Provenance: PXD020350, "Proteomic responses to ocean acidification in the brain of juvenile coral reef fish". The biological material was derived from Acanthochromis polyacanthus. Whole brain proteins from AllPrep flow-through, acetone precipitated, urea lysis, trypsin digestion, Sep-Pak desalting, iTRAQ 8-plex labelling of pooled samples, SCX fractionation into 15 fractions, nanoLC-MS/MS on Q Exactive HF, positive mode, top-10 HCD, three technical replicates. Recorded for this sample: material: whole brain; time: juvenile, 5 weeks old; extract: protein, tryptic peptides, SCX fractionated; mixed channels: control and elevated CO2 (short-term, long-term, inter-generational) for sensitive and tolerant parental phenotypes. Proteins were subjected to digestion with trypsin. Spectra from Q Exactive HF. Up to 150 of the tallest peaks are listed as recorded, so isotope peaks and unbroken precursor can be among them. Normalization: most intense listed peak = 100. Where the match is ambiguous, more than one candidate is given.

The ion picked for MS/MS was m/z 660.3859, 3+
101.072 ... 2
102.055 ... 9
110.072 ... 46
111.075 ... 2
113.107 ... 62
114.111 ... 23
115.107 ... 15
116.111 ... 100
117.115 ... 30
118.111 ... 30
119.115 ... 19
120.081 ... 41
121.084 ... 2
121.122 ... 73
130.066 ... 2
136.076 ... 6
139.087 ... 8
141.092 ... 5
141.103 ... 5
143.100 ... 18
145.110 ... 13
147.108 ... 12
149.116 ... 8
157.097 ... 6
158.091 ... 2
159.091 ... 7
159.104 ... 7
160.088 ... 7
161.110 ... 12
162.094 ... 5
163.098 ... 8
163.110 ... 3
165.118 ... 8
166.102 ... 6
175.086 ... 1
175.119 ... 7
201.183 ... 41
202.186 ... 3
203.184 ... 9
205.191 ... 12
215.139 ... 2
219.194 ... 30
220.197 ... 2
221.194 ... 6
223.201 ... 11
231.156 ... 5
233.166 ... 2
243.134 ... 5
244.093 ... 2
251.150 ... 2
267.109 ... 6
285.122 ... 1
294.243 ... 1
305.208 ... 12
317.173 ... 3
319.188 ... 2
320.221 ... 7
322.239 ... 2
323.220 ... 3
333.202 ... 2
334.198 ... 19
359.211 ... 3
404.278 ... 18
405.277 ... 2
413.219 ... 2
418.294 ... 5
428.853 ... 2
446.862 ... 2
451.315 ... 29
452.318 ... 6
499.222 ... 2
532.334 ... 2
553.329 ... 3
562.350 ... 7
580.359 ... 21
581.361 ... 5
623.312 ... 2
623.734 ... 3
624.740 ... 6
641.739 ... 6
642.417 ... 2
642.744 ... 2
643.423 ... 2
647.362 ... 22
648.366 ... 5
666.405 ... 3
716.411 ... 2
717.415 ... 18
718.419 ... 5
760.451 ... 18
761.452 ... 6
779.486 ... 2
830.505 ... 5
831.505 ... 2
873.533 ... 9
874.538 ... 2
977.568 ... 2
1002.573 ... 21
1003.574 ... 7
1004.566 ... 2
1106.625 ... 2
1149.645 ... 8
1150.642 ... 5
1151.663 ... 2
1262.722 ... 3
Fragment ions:
451.315: y1
580.359: y2
717.415: y3
359.211: y3 2+
830.505: y4
977.568: y5
1106.625: y6
404.278: b1
532.334: b2
647.362: b3
760.451: b4
873.533: b5
1002.573: b6
1149.645: b7
1262.722: b8
562.350: y2-H2O
101.072: imm Q
102.055: imm E
110.072: imm H
113.107: reporter ion
114.111: reporter ion
115.107: reporter ion
116.111: reporter ion
117.115: reporter ion
118.111: reporter ion
119.115: reporter ion
121.122: reporter ion
111.075: imm H isotope
405.277: b1 isotope
452.318: y1 isotope
581.361: y2 isotope
648.366: b3 isotope
718.419: y3 isotope
761.452: b4 isotope
831.505: y4 isotope
874.538: b5 isotope
1003.574: b6 isotope
1150.642: b7 isotope
Peptide call: (+304.21)-VQDLLEFLHEK(+304.21) [99%]
Modifications: an iTRAQ 8-plex tag on the N-terminus and an iTRAQ 8-plex tag on K11; Molecular formula: C77[13C]14H147N21[15N]2O25; Calculated mass: 1978.1349 Da; Explained intensity: 60%; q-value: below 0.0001; Precursor neutral mass: 1978.136 Da